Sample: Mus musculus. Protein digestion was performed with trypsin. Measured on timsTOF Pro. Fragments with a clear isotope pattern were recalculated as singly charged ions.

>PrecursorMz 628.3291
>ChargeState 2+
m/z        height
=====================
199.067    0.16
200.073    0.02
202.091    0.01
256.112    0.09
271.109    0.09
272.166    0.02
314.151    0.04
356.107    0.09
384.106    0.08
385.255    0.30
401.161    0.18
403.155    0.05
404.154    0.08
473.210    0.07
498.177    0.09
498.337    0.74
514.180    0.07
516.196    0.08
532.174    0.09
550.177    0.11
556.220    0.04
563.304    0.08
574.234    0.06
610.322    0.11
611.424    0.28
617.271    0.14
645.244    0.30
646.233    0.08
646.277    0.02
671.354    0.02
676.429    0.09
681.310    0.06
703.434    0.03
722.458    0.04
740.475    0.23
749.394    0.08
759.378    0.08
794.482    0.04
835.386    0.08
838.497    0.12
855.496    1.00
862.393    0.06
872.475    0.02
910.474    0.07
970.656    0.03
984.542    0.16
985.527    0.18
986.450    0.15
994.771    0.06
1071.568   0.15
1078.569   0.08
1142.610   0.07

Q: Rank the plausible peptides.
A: (+42.01)-AASEDELLLPR (99%)

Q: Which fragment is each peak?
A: 855.496 y7, 498.337 y4, 385.255 y3, 645.244 b6, 611.424 y5, 740.475 y6, 401.161 b4, 984.542 y8, 1071.568 y9, 498.177 b5-H2O, 516.196 b5, 563.304 y10-NH3(2+), 1142.610 y10, 722.458 y6-H2O

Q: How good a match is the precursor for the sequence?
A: theoretical_mz=628.3301; error=-1.5 ppm.